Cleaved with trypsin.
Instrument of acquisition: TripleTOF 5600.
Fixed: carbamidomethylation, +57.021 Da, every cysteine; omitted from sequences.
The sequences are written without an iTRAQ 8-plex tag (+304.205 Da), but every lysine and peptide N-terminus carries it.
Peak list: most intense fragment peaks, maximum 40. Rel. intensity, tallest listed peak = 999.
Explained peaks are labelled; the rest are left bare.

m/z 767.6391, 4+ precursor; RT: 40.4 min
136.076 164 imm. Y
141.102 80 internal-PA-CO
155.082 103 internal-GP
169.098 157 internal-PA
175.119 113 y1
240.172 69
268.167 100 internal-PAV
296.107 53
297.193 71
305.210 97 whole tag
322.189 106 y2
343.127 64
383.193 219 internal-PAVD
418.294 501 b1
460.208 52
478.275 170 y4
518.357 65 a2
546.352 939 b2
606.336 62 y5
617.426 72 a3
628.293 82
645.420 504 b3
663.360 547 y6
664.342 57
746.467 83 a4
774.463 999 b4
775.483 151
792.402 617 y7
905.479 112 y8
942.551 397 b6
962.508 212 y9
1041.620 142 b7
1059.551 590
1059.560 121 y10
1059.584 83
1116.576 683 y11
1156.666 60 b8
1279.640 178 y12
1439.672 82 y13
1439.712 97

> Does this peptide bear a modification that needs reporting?
None to report.

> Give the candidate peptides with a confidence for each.
LQVEPAVDTSGVQCYGPGIEGQGVFR
Match confidence: 0.99
Not ruled out: nothing close

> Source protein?
Calponin-homology (CH) domain-containing protein (FLNA, A0ABI7VSR4), residues 1247 to 1272.

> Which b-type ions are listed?
b1, b2, b3, b4, b6, b7 and b8.

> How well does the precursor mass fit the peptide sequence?
The calculated value is m/z 767.6420, and the resulting error is -3.7 ppm.